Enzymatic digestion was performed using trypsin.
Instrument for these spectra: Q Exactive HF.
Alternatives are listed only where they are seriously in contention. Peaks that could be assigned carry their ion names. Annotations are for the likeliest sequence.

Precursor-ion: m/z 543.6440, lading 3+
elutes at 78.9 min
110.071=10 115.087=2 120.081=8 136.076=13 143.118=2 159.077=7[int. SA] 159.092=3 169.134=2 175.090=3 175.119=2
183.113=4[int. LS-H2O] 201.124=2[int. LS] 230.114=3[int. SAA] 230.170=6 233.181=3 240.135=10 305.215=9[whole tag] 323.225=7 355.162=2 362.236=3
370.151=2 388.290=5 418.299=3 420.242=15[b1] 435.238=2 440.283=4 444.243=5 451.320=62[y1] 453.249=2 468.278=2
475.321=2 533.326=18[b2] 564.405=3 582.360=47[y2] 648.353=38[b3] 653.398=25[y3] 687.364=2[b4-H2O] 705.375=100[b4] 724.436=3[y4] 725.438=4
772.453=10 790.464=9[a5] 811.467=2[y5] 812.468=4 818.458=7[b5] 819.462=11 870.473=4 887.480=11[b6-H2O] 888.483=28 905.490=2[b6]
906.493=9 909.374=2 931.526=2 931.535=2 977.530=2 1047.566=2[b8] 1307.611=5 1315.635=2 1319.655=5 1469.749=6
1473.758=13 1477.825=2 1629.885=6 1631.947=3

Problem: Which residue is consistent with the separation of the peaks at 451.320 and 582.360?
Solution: The spacing of 131.040 matches methionine (M), whose residue mass is 131.040.

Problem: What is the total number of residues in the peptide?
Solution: It contains 10 residues.

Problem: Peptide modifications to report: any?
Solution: Yes. What should be reported: a TMTpro tag on the N-terminus and a TMTpro tag on K10.

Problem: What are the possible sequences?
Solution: (tmtpro)-DIDGLSAAMK(tmtpro) (confidence 99%)